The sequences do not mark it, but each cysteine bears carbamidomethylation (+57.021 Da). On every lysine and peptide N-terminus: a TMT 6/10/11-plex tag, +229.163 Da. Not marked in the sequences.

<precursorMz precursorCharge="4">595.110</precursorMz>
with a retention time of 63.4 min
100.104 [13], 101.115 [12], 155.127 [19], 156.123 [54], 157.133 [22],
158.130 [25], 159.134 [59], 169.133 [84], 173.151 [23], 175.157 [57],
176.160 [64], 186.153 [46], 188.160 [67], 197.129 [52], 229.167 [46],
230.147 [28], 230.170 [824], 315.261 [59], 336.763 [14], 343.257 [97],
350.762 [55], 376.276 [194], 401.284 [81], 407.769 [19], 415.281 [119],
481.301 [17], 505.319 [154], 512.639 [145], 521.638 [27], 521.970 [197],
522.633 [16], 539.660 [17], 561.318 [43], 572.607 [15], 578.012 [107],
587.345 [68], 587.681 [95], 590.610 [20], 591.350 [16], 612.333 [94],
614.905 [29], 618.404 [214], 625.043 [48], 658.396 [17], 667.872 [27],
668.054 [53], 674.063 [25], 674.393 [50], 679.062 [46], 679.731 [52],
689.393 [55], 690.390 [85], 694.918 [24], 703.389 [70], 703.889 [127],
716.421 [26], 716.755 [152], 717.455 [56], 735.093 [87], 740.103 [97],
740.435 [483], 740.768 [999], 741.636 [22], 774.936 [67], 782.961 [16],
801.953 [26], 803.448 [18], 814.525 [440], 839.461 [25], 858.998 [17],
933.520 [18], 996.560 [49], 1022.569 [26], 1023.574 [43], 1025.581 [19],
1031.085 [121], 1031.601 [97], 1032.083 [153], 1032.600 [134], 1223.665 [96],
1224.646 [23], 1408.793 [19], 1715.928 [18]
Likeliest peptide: LKECCGKPVLEK
Confidence in the match: secure, 99%
Modified residues: only the fixed ones
Chemical formula: C94[13C]16H189N21[15N]4O27S2
Calculated monoisotopic mass: 2376.4044 Da
Share of listed intensity explained: 38%
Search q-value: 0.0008
Taxon: Felis catus
Measured neutral mass: 2376.411 Da
Stretches of unproven order: G6-K7, P8-V9
Fragment ions: 230.170 intact tag | 315.261 a1 | 343.257 b1 | 350.762 b2²⁺ | 376.276 y1 | 407.769 y5²⁺ | 415.281 b3²⁺ | 505.319 y2 | 521.970 b7³⁺ | 587.345 b9³⁺ | 587.681 b9³⁺ 13C | 590.610 prec-H2O⁴⁺ | 614.905 y7²⁺ | 618.404 y3 | 625.043 b10³⁺ | 668.054 b11³⁺ | 679.062 y11³⁺ | 694.918 y8²⁺ | 774.936 y9²⁺ | 814.525 y5 | 839.461 y10²⁺

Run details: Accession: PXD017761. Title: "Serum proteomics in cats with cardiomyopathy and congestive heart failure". The sample was prepared from Felis catus. Sample conditions: material: serum. Proteins were proteolysed with trypsin. Acquisition instrument: Q Exactive.